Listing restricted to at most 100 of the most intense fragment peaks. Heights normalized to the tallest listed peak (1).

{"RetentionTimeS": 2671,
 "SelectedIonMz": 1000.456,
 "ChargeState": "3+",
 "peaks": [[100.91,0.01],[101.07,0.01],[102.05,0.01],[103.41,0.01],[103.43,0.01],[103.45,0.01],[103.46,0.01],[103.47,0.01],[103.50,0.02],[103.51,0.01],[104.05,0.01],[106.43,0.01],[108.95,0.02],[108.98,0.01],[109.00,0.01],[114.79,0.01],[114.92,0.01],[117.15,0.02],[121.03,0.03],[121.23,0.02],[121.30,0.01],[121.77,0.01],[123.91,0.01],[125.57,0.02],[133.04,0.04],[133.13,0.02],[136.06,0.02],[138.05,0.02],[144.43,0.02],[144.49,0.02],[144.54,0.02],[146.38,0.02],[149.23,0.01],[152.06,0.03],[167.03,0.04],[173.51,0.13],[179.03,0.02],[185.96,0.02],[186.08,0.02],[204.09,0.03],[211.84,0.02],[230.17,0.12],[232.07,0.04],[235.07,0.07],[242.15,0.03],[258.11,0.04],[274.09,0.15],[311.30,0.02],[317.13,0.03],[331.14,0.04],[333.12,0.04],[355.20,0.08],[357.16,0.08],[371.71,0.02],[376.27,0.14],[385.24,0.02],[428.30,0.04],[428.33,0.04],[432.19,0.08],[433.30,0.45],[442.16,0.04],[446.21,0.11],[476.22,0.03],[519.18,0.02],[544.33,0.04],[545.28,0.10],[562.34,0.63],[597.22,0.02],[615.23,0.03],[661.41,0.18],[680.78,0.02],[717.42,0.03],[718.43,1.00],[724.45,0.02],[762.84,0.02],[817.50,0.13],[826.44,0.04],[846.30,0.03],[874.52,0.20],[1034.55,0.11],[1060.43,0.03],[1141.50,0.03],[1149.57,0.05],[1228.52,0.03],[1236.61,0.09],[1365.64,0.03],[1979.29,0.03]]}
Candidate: LTC[+57.0215]AVGDGGNDVSM[+15.9949]IQESDC[+57.0215]GVGVEGK[+229.1629]
How sure: confident
Lower-ranked matches: none
PTMs: carbamidomethylation on C3, oxidation on M14, carbamidomethylation on C20 and a TMT 6/10/11-plex tag on K27; Monoisotopic mass: 2998.3521 Da; Matched intensity: 73%; Taxon: Homo sapiens
Fragment ions: y5 at 718.43; y3 at 562.34; y2 at 433.30; y7 at 874.52; y4 at 661.41; y1 at 376.27; y6 at 817.50; tag ion at 230.17; y8 at 1034.55; b4 at 446.21; b5 at 545.28; y10 at 1236.61; internal TC[+57.0215]AV at 432.19; b3-H2O at 357.16; internal SM[+15.9949] at 235.07; y9 at 1149.57; internal C[+57.0215]A at 232.07; internal QE at 258.11; immonium C(cam) at 133.04; internal TC[+57.0215]A at 333.12; y3-H2O at 544.33; internal C[+57.0215]AV at 331.14; internal IQ at 242.15; y11 at 1365.64; b11 at 1060.43; internal C[+57.0215]GV at 317.13; internal SM[+15.9949]IQ at 476.22; b13-H2O at 1228.52; immonium Q at 101.07; immonium E at 102.05; immonium M at 104.05

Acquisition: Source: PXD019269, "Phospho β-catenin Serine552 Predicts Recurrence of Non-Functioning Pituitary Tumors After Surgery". Source organism: Homo sapiens. Experimental condition: material: pituitary tumour tissue; clinical group: non-functioning pituitary tumour; extract: TiO2 phosphopeptide enrichment; tmt channels: non-invasive/non-recurrent (126), invasive (127, 129), recurrent (130); fraction: bRPLC fraction 4. Peptides were produced with trypsin as the protease. Fragment spectra were generated by HCD and measured on LTQ Orbitrap.